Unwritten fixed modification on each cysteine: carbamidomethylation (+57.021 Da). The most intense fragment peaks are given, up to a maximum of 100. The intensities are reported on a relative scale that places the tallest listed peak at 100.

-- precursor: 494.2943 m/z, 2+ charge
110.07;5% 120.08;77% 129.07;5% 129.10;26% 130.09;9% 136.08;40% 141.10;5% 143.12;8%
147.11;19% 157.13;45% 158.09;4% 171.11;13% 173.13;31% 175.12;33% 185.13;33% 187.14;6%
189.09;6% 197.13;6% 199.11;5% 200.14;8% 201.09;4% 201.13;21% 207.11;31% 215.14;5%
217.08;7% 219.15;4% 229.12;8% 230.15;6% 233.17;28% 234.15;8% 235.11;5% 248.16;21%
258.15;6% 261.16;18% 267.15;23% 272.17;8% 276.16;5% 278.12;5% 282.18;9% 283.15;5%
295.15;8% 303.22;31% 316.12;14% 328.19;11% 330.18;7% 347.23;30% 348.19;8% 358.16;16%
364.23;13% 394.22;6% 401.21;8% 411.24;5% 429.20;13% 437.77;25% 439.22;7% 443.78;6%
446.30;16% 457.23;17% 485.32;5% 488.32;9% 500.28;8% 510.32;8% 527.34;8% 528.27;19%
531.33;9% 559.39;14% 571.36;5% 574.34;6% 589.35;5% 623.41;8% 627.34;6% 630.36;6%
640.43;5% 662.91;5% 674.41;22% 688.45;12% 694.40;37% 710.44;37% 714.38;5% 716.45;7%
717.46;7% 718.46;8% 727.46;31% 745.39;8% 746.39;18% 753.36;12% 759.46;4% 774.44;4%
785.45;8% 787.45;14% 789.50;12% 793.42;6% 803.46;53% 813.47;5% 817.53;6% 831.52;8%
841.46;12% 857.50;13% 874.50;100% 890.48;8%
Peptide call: IAEDLVVTK [0.99]
Elemental formula: C44H78N10O15; Theoretical neutral mass: 986.5648 Da; Intensity explained: 32%; Bonds covered: 8 of 8; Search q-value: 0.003; Protein match: Proliferation-associated protein 2G4 (PA2G4, Q9UQ80); Location: 12-20; Taxon: Homo sapiens; Observed mass: 986.574 Da; Cleavage: one end was not made by the enzyme; Order taken from the database: none
Annotation:
m/z 129.10: y1-H2O
m/z 130.09: y1-NH3
m/z 147.11: y1
m/z 157.13: a2
m/z 185.13: b2
m/z 215.14: y4-NH3 2+
m/z 230.15: y2-H2O
m/z 248.16: y2
m/z 316.12: internal-AED
m/z 328.19: internal-DLV
m/z 347.23: y3
m/z 358.16: internal-EDL
m/z 446.30: y4
m/z 457.23: internal-EDLV
m/z 559.39: y5
m/z 674.41: y6
m/z 785.45: y7-H2O
m/z 803.46: y7
m/z 874.50: y8

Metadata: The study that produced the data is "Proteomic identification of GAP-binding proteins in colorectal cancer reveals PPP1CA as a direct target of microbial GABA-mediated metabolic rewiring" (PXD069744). The sample was obtained from Homo sapiens. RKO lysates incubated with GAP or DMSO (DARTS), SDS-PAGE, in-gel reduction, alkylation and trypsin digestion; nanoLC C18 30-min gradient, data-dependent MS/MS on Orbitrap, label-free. Recorded for this sample: strain: RKO; material: cell lysate; health: colorectal cancer; treatment: glyceraldehyde 3-phosphate. Digestion: trypsin. Instrument and fragmentation method: Orbitrap Fusion Lumos, HCD.